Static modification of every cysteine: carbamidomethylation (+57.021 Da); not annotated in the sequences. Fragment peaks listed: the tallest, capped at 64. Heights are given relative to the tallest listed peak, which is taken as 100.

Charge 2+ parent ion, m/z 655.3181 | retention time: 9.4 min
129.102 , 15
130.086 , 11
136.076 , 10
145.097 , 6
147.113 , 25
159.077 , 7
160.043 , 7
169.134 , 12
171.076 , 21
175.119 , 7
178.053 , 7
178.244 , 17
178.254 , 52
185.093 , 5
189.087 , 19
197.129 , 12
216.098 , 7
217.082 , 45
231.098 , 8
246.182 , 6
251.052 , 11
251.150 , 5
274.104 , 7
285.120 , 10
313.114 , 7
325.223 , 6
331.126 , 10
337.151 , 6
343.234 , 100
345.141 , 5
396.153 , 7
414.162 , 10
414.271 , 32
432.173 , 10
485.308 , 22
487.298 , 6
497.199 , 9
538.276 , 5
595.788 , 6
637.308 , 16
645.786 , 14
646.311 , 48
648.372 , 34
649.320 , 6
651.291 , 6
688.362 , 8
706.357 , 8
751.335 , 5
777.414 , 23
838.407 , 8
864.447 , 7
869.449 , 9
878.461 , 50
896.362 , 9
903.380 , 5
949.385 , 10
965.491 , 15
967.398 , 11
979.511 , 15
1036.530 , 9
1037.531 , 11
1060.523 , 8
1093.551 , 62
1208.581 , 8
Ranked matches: none found
Neutral mass: 1308.622 Da

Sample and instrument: Sample from Homo sapiens. The peptides come from proteins digested with trypsin. Acquisition: HCD on Orbitrap Fusion Lumos.